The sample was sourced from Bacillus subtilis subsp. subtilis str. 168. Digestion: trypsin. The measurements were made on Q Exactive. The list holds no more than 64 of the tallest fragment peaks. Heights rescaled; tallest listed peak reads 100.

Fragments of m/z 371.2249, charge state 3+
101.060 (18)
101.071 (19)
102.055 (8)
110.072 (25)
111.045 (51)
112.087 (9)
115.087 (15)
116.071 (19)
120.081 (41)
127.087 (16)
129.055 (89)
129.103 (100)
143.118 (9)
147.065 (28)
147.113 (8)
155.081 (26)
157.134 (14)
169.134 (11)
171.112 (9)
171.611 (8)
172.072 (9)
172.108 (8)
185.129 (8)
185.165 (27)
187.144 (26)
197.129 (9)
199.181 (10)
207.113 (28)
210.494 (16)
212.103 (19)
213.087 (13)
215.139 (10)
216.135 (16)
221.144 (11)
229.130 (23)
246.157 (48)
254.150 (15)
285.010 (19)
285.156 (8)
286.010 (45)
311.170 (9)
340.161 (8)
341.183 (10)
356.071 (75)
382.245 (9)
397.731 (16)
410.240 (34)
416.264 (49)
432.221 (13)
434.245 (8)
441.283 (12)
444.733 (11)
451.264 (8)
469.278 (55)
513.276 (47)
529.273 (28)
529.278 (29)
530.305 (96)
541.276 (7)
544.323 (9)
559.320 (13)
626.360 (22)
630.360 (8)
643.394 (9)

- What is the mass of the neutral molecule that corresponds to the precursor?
  Result 1110.653 Da; calc: (m/z − 1.00728) × 3.

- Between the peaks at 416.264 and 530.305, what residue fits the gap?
  The observed gap, 114.041, agrees with the residue mass of asparagine (N), 114.043.

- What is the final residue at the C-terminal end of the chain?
  That is arginine (R).

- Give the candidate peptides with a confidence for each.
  {"SKGPVINGLAR": 0.98}

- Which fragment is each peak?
  y5 530.31
b5 469.28
y4 416.26
y2 246.16
y5-NH3 513.28
y2-NH3 229.13
y6-NH3 626.36
b2 216.14
internal GPV 254.15
a5 441.28
internal KGPV 382.25
y6 643.39
imm R-NH3 112.09
internal ING 285.16
b5-H2O 451.26
y3-NH3^2 171.61

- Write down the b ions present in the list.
  b2 and b5.

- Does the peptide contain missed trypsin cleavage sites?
  Cleavage was missed after K2, for a total of 1.

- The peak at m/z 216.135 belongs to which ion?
  The ion at m/z 216.135 is b2, corresponding to the first 2 residues (SK), charge 1+.